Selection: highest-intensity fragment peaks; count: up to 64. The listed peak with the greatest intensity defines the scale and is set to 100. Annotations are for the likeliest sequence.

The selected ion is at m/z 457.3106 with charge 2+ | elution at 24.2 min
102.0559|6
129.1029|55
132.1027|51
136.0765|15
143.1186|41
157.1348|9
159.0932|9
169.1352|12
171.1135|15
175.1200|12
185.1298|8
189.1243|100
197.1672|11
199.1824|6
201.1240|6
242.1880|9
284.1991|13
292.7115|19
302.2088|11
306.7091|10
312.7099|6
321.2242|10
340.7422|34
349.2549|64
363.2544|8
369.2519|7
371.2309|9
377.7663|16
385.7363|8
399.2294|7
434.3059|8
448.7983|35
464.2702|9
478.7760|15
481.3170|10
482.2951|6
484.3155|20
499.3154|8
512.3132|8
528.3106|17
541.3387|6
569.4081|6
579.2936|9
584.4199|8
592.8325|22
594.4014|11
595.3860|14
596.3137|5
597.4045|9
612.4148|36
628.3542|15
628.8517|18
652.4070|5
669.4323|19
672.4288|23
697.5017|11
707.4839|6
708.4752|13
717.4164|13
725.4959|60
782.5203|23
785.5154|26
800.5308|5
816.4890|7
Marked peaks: 132.1027 [y1 +L] | 189.1243 [y2 +G] | 302.2088 [y3 +L] | 672.4288 [y6 +KEI] | 785.5154 [y7 +L] | 242.1880 [b2 +KL] | 612.4148 [b5 +KEI] | 306.7091 [b5 2+] | 725.4959 [b6 +L] | 363.2544 [b6 2+] | 782.5203 [b7 +G] | 171.1135 [y2-H2O] | 284.1991 [y3-H2O] | 481.3170 [b4-H2O] | 482.2951 [b4-NH3] | 594.4014 [b5-H2O] | 595.3860 [b5-NH3] | 707.4839 [b6-H2O] | 708.4752 [b6-NH3] | 584.4199 [a5] | 697.5017 [a6] | 448.7983 [precursor-NH3 2+] | 371.2309 [internal LKE] | 484.3155 [internal LKEI] | 102.0559 [Imm-E]
Ranked matches:
* KLKEILGL [99%]
Molecular formula: C43H80N10O11 | Precursor error: +6.4 ppm | Backbone bonds with an ion: 5 of 7 | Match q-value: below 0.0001 | Organism: Acididesulfobacillus acetoxydans | Measured neutral mass: 912.607 Da | Order taken from the database: K3-I5

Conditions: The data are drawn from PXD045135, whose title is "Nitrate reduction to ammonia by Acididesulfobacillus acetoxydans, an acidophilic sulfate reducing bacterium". The origin of the sample is Acididesulfobacillus acetoxydans. Recorded for this sample: strain: DSM 29876; material: cells; medium: anoxic basal medium with glycerol and yeast extract; time: mid-exponential phase; treatment: nitrate as electron acceptor (20 mM nitrate). The protein sample was treated with trypsin for digestion. Instrument: Orbitrap Exploris 480, HCD.